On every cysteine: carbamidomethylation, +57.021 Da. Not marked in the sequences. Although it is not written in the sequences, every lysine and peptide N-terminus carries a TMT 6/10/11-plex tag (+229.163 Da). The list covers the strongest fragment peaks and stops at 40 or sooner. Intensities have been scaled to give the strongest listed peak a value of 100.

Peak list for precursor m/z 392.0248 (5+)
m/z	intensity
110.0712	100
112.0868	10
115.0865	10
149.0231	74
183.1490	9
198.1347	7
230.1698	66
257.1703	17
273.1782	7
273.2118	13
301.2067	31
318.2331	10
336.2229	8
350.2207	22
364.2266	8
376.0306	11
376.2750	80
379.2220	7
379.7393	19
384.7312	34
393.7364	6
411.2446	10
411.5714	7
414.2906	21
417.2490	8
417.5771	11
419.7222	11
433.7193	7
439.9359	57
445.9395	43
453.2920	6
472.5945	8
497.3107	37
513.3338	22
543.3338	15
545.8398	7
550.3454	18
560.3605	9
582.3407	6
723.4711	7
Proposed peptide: AIERS[+79.9663]PGGRPIHK
Certainty: near certain, 99%
Matched intensity: 58% | Backbone bonds with an ion: 9 of 12 | Species: Homo sapiens | Residues whose order the peaks leave open: G7-R9, P10-I11
Fragment assignments: y1 = 376.2750 | y2 = 513.3338 | y2++ = 257.1703 | y4 = 723.4711 | y7++ = 497.3107 | y8++ = 545.8398 | y8+++ = 364.2266 | b1 = 301.2067 | b2 = 414.2906 | b3 = 543.3338 | b4++ = 350.2207 | b5++ = 433.7193 | b5-H3PO4++ = 384.7312 | a1 = 273.2118 | imm H = 110.0712 | imm R-NH3 = 112.0868 | intact tag = 230.1698

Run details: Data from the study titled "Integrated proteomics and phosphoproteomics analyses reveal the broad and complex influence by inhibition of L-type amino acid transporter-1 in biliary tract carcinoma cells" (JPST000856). The sample material stems from Homo sapiens. Experimental condition: strain: HuCCT1; material: biliary tract cancer cells; extract: IMAC phosphopeptide enrichment. Proteolysis: trypsin. Measured on Q Exactive.